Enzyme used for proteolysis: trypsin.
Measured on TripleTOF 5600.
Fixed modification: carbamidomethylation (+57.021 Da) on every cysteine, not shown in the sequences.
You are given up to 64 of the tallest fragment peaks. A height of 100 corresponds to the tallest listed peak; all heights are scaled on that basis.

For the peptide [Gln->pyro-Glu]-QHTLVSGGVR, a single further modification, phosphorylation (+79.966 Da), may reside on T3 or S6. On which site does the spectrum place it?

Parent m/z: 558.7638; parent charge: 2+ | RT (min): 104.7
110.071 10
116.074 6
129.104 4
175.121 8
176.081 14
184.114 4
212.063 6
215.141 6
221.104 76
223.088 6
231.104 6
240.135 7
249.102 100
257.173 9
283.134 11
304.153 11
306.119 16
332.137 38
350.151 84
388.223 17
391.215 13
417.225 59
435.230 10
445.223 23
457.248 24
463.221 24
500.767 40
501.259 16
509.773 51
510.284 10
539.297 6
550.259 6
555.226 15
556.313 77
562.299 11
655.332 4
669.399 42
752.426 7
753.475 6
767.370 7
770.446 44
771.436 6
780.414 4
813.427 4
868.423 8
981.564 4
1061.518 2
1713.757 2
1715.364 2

b3 at 350.151, b4 at 463.221 and y5 at 555.226 can be matched with the modification on S6, but not with it on T3. Modified at S6: [Gln->pyro-Glu]-QHTLVS[Phospho]GGVR.

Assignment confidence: near certain
Peak labels: imm. H at 110.071 | y1 at 175.121 | a2 at 221.104 | b2 at 249.102 | b3-H2O at 332.137 | b3 at 350.151 | y4 at 388.223 | a4 at 435.230 | b4-H2O at 445.223 | y5-H3PO4 at 457.248 | b4 at 463.221 | parent-H3PO4 2+ at 509.773 | parent-NH3 2+ at 550.259 | y5 at 555.226 | y6-H3PO4 at 556.313 | b5 at 562.299 | y7-H3PO4 at 669.399 | y7 at 767.370 | y8-H3PO4 at 770.446 | y8 at 868.423